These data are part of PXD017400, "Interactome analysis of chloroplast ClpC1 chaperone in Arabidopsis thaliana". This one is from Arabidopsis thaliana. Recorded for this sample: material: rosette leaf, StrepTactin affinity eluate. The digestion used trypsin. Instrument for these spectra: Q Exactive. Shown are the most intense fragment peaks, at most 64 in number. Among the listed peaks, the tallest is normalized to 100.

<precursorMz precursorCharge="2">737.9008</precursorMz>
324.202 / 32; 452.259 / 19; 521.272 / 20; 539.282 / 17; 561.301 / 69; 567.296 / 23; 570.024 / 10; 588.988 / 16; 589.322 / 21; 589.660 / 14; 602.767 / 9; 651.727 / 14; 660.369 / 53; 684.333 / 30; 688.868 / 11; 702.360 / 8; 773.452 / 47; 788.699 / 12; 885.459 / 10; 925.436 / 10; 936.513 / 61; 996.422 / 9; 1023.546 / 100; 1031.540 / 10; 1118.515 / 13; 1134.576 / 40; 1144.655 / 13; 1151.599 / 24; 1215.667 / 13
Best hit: (pyro)-QLVQSYLVGNDKK, 99%
Formula: C66H107N17O21
Calculated monoisotopic mass: 1473.7827 Da
Intensity explained: 66%
Bonds covered: 6 of 12
Annotated peaks:
ion	m/z
y9	1023.546
y5	561.301
y8	936.513
y6	660.369
y7	773.452
y10-NH3	1134.576
b6-H2O	684.333
y10	1151.599
y10-H2O^2	567.296
b5-H2O	521.272
b5	539.282